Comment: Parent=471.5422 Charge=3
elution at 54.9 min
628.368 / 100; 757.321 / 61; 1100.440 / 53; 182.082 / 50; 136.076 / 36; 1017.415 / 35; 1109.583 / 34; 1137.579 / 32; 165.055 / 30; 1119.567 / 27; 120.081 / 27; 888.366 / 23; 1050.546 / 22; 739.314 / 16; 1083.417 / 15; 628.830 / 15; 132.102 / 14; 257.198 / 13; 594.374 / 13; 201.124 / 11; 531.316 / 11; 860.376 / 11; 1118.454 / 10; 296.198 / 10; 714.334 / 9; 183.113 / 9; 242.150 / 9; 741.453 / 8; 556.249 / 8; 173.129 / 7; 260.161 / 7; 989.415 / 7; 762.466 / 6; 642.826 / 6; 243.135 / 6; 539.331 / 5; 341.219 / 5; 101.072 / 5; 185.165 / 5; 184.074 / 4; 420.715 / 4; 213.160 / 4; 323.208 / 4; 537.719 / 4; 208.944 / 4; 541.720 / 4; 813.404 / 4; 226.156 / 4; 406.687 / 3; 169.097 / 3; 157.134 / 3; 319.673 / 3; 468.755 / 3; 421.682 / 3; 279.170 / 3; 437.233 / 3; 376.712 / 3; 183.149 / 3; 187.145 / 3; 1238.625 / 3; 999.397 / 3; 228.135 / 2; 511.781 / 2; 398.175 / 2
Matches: {"RMMHSNMETLY": "confident, 99%"}
Monoisotopic mass: 1411.6047 Da | Error: +0.1 ppm | Bond coverage: 6 of 10 | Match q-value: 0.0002 | Protein: Protein diaphanous homolog 1 (DIAPH1, O60610) | Position in protein: 1105-1115 | Species: Homo sapiens | Residues whose order the peaks leave open: R1-H4, S5-N6
Labelled peaks:
628.368 / 100 (none); 757.321 / 61 (b6); 1100.440 / 53 (b9-H2O); 182.082 / 50 (y1); 136.076 / 36 (immonium Y); 1017.415 / 35 (b8); 1109.583 / 34 (none); 1137.579 / 32 (none); 165.055 / 30 (none); 1119.567 / 27 (none); 120.081 / 27 (none); 888.366 / 23 (b7); 1050.546 / 22 (none); 739.314 / 16 (b6-H2O); 1083.417 / 15 (none); 628.830 / 15 (none); 132.102 / 14 (none); 257.198 / 13 (none); 594.374 / 13 (none); 201.124 / 11 (none); 531.316 / 11 (none); 860.376 / 11 (a7); 1118.454 / 10 (b9); 296.198 / 10 (none); 714.334 / 9 (none); 183.113 / 9 (none); 242.150 / 9 (none); 741.453 / 8 (none); 556.249 / 8 (b4); 173.129 / 7 (none); 260.161 / 7 (none); 989.415 / 7 (a8); 762.466 / 6 (none); 642.826 / 6 (none); 243.135 / 6 (none); 539.331 / 5 (none); 341.219 / 5 (none); 101.072 / 5 (none); 185.165 / 5 (none); 184.074 / 4 (none); 420.715 / 4 (none); 213.160 / 4 (none); 323.208 / 4 (none); 537.719 / 4 (none); 208.944 / 4 (none); 541.720 / 4 (none); 813.404 / 4 (none); 226.156 / 4 (none); 406.687 / 3 (none); 169.097 / 3 (none); 157.134 / 3 (none); 319.673 / 3 (none); 468.755 / 3 (none); 421.682 / 3 (none); 279.170 / 3 (none); 437.233 / 3 (none); 376.712 / 3 (none); 183.149 / 3 (none); 187.145 / 3 (none); 1238.625 / 3 (none); 999.397 / 3 (b8-H2O); 228.135 / 2 (none); 511.781 / 2 (none); 398.175 / 2 (none)

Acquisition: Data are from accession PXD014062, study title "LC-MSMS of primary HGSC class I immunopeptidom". The sample under study is from Homo sapiens. Sample details: material: ovarian tumor tissue; clinical group: high-grade serous ovarian carcinoma; extract: MHC class I immunoprecipitated peptides (W6/32). No protease was added before measurement. Recorded on Q Exactive HF.